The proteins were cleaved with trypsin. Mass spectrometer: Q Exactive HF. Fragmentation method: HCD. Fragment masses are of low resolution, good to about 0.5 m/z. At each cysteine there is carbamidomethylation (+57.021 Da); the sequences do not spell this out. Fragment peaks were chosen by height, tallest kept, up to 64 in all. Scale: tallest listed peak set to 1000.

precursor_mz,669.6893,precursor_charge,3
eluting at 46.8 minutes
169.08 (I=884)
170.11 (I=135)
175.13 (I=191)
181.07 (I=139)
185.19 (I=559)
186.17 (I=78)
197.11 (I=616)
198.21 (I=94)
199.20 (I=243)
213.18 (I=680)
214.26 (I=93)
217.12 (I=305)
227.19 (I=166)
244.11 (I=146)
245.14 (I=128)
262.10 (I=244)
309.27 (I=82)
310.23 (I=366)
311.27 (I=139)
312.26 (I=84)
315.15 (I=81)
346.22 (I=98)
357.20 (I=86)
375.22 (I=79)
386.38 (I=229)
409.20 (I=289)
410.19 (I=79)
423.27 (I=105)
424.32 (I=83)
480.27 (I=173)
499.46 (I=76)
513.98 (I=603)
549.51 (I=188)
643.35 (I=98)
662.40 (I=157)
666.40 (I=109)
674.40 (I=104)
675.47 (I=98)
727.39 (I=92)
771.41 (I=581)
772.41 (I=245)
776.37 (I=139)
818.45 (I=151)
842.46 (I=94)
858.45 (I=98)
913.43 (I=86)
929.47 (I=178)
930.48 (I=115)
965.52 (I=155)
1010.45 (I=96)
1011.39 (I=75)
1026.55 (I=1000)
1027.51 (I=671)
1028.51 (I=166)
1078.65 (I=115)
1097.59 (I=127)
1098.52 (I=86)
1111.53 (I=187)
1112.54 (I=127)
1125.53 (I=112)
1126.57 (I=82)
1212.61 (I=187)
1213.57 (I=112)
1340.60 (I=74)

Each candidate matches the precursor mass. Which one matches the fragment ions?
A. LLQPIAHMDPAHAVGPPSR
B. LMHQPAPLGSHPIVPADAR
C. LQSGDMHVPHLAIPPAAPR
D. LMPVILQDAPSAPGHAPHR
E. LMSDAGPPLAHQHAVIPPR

D

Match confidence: confident, 99%
Fragment annotation: y10 = 1026.55, y10 M+1 = 1027.51, y10 2+ = 513.98, y7 = 771.41, a2 = 217.12, y3 = 409.20, y7 M+1 = 772.41, y7 2+ = 386.38, y1 = 175.13, y11 2+ = 549.51, y12 = 1212.61, y9 = 929.47, y4 = 480.27, b2-H2O = 227.19, y11 = 1097.59, b10 = 1078.65, y9 M+1 = 930.48, y12 M+1 = 1213.57, b4-H2O = 423.27, y6 = 674.40, y8 = 842.46, y14 2+ = 727.39, y11 M+1 = 1098.52, y5 2+ = 309.27, y3 M+1 = 410.19, y13 = 1340.60